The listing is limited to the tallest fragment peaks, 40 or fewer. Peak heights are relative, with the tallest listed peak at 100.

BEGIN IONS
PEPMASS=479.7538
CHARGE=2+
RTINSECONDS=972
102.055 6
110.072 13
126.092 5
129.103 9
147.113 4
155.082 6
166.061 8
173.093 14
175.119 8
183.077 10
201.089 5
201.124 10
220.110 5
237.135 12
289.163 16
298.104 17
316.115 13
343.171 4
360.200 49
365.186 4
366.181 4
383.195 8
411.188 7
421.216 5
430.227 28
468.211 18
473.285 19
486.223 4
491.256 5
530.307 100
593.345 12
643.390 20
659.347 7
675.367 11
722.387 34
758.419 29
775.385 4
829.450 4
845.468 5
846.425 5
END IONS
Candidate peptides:
* EADLGIAGGR (confidence 0.99)
Molecular formula: C39H67N13O15 | Share of listed intensity explained: 63% | Cleavages seen: 8 of 9 | Source protein: 4-hydroxy-3-methylbut-2-en-1-yl diphosphate synthase (flavodoxin) (ispG, Q72CD9) | Observed mass: 957.493 Da | Residues whose order the peaks leave open: none
Assignments:
102.055	a(1)
173.093	a(2)
175.119	y(1)
183.077	b(2)-H2O
201.089	b(2)
289.163	y(3)
298.104	b(3)-H2O
316.115	b(3)
343.171	y(4)-NH3
360.200	y(4)
411.188	b(4)-H2O
468.211	b(5)-H2O
473.285	y(5)
486.223	b(5)
530.307	y(6)
643.390	y(7)
758.419	y(8)
829.450	y(9)

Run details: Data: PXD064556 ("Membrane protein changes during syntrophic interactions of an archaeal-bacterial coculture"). Species in the dataset: Nitratidesulfovibrio vulgaris str. Hildenborough and Methanococcus maripaludis S2. Recorded for this sample: material: whole cells; medium: CCMA medium, anaerobic, 37 °C; time: stationary phase. The protease here was trypsin. Fragment spectra were generated by HCD and measured on Orbitrap Exploris 480.